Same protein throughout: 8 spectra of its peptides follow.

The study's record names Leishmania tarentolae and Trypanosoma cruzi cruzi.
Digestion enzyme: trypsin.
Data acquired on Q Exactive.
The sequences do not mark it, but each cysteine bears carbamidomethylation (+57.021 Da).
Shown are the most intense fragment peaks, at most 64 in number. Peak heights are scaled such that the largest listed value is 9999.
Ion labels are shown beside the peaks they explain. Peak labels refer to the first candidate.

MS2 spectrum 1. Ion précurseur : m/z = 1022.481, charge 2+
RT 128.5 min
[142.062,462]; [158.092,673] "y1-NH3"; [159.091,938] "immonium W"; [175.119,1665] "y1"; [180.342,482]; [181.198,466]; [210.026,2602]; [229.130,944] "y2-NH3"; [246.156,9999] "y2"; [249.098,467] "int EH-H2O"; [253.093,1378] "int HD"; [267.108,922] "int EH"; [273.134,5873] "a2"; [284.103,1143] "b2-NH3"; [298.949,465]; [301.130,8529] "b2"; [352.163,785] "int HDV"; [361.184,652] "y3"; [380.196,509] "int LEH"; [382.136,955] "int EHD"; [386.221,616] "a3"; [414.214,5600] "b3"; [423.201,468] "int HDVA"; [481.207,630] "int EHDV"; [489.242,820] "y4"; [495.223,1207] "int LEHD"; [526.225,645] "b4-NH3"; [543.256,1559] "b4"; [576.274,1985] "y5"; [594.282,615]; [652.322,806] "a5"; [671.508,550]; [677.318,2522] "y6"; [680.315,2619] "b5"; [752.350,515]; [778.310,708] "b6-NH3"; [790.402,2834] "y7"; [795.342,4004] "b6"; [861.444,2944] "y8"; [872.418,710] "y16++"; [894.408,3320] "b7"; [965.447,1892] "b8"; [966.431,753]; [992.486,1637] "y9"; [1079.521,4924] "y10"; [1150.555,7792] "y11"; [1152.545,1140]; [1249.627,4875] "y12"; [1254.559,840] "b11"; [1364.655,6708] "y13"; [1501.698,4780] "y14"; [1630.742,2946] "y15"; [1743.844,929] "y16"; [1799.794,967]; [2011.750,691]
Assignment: NWLEHDVASMALTSQDAR, 0.99

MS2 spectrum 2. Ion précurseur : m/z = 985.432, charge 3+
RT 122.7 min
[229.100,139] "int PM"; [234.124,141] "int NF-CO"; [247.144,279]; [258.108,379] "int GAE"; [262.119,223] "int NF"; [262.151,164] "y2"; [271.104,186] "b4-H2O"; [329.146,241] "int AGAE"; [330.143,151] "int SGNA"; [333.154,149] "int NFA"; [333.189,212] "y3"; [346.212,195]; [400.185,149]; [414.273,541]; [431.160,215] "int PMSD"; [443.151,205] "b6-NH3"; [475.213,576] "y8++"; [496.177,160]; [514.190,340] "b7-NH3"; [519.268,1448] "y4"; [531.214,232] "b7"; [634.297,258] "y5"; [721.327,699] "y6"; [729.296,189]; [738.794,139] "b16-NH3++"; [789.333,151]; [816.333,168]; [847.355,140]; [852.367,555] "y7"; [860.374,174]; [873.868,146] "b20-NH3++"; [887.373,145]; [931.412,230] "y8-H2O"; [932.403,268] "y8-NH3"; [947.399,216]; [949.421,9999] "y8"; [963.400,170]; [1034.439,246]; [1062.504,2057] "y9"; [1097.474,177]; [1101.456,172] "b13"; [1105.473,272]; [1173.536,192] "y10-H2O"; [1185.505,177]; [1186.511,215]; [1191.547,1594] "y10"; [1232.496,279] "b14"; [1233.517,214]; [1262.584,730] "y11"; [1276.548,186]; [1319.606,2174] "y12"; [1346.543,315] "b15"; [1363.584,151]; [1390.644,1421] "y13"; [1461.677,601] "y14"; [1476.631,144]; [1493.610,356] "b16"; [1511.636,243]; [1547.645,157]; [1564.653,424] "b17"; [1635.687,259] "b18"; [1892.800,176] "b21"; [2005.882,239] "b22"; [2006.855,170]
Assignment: GGSSGNASSASHTMNFAAGAELPMSDWASR, 0.99

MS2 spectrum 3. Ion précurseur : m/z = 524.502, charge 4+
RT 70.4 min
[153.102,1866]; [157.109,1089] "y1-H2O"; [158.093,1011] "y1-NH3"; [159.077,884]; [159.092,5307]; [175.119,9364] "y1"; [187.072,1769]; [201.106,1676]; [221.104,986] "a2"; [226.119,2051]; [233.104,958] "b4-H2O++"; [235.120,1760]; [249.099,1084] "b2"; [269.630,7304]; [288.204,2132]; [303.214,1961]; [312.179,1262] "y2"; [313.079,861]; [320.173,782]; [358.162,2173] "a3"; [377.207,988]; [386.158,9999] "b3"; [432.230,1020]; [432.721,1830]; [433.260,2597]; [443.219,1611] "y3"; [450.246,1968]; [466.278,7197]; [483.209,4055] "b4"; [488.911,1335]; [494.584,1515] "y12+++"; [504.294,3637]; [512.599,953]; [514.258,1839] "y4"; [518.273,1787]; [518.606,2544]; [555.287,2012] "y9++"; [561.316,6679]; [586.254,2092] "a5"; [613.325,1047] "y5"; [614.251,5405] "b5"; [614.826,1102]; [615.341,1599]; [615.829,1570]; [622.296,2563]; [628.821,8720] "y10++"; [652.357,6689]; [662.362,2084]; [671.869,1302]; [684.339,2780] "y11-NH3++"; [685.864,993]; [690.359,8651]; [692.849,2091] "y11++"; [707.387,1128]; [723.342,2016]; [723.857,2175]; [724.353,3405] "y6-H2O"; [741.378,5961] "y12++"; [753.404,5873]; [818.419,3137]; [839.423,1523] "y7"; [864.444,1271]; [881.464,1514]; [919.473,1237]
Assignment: (-17.03)-QHHPMPQFNRPEVAMHR, 0.99
Probable co-eluting peptide: RYLAGEQTWYKR, 3+, precursor 524.28. Ions: y2 = 303.21, b2 = 320.17, b3 = 433.26, y3 = 466.28, b4 = 504.29, b5 = 561.32, y4 = 652.36, b6 = 690.36, y5 = 753.40, b7 = 818.42, y6 = 881.46

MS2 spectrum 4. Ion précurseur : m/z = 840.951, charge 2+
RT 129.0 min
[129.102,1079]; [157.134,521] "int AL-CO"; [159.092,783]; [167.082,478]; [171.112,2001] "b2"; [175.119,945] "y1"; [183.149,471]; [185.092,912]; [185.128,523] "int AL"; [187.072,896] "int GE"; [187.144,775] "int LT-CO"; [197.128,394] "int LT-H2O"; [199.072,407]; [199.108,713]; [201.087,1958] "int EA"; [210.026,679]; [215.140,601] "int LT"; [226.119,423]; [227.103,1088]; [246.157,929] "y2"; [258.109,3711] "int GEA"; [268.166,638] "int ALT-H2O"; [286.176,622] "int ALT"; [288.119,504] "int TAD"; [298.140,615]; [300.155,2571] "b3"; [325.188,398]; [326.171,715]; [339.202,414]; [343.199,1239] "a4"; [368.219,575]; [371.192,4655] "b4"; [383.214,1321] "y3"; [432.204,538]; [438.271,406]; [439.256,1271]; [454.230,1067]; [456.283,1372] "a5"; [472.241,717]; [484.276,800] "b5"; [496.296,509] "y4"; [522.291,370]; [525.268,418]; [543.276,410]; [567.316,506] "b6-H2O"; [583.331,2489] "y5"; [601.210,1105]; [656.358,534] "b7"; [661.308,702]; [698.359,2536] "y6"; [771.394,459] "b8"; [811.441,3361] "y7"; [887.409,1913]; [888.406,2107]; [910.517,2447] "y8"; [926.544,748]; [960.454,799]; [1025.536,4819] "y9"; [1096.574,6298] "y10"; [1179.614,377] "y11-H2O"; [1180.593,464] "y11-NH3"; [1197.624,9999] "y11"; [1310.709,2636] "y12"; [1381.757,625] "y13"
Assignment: LGEALTADVIDSLHAR, 0.99

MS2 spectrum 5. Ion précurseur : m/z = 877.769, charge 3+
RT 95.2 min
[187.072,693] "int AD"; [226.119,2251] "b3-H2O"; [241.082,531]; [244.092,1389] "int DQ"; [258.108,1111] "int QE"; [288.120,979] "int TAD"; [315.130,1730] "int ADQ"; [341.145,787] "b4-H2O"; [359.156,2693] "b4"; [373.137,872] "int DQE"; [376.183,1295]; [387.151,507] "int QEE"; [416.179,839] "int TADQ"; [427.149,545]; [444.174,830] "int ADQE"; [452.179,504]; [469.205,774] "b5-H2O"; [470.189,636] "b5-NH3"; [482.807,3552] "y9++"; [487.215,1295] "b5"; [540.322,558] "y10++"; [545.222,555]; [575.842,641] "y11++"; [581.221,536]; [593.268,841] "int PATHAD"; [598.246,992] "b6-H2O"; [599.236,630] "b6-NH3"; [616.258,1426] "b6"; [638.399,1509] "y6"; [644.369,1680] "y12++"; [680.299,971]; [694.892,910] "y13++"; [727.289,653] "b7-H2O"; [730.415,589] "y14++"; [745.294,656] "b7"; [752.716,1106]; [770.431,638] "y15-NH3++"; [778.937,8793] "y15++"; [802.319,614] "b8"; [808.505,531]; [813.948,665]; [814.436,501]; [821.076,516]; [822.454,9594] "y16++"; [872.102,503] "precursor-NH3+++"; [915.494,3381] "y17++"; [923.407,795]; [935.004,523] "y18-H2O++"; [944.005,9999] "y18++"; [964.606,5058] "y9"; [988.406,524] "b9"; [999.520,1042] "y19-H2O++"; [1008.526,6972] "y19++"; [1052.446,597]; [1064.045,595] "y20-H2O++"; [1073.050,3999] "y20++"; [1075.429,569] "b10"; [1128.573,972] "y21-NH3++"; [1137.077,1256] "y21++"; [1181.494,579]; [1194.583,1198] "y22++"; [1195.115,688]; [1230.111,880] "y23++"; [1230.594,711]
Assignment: ATADQEEGWSPATHADGLRPGLPVR, 0.99

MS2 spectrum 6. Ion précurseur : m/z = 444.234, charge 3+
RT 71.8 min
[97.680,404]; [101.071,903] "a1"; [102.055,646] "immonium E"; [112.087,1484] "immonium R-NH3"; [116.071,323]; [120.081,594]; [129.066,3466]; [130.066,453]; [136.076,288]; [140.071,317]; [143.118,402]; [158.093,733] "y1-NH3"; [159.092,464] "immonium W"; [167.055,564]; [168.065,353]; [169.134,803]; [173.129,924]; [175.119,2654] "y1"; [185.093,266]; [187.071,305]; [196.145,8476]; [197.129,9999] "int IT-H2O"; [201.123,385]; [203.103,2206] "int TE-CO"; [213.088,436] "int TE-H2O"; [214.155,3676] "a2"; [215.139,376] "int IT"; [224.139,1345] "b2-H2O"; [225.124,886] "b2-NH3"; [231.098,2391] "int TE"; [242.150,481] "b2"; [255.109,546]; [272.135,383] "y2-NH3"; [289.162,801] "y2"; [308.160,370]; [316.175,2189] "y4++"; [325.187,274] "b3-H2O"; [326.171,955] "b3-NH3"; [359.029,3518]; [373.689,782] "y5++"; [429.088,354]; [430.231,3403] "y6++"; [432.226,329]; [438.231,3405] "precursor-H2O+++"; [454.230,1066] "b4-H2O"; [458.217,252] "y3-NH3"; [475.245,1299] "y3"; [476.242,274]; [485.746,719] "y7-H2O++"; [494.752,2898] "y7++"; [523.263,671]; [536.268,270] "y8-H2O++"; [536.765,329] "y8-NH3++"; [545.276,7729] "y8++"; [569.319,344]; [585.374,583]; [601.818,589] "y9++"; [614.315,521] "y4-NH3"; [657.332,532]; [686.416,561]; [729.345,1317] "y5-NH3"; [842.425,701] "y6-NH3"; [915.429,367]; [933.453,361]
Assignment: QITEIDRWNR, 0.99

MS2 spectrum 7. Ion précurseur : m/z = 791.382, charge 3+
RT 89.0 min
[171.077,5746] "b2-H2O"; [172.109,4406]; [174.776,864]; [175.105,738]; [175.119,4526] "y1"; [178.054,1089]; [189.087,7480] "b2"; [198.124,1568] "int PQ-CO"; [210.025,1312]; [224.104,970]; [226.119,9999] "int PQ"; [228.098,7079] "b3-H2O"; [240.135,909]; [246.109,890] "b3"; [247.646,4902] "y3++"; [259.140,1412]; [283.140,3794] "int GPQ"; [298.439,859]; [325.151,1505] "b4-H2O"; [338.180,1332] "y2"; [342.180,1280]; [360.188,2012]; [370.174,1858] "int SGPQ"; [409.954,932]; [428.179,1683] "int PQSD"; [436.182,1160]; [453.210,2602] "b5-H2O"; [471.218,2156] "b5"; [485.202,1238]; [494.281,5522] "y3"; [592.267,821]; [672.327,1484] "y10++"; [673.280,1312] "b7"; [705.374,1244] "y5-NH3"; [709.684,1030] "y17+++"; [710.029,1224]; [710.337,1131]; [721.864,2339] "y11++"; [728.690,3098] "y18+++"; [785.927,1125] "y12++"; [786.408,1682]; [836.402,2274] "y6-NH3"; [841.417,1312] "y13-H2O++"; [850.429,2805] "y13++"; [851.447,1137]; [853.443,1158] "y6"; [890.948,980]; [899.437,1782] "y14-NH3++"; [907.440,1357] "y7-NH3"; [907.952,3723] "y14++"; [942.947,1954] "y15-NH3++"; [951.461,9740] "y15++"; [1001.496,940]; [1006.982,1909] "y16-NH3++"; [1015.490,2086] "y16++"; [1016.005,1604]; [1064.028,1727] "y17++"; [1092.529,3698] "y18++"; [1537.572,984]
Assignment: TSGPQSDEKVYQQAMLDRYR, 0.99

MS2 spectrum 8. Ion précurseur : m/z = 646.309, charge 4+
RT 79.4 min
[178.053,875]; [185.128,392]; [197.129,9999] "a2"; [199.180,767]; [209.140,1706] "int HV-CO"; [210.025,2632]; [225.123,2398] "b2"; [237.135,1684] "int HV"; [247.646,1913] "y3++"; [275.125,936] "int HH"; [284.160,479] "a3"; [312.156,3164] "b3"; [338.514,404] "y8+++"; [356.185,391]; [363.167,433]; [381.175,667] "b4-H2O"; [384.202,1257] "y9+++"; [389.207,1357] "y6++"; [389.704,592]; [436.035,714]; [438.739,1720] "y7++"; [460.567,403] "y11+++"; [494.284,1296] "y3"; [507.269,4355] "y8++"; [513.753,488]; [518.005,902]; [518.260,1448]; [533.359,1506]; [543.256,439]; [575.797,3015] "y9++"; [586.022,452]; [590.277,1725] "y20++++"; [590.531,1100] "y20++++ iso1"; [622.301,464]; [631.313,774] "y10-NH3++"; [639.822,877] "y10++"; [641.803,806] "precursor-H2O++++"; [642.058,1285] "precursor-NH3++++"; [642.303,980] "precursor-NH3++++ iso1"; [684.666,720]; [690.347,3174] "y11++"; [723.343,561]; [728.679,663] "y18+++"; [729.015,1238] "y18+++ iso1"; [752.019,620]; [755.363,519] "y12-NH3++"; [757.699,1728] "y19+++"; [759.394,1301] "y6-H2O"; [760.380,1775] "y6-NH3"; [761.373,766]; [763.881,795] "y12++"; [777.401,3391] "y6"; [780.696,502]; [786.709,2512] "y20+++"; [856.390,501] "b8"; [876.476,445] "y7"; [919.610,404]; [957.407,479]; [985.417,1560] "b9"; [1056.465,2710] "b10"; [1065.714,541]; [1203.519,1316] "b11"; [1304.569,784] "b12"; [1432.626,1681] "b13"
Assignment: (-17.03)-QLSSDGEREAFTQHHVPADRYR, 0.99

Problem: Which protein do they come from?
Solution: Uncharacterized protein (LtaPh_2719700, A0A640KKQ5, Leishmania tarentolae).

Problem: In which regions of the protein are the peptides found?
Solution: GGSSGNASSASHTMNFAAGAELPMSDWASR (79-108), NWLEHDVASMALTSQDAR (174-191), QLSSDGEREAFTQHHVPADRYR (196-217), TSGPQSDEKVYQQAMLDRYR (234-253), LGEALTADVIDSLHAR (394-409), ATADQEEGWSPATHADGLRPGLPVR (909-933), QITEIDRWNR (1072-1081), QHHPMPQFNRPEVAMHR (1191-1207).

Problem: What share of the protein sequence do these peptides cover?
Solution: 13%, that is 158 of 1249 residues.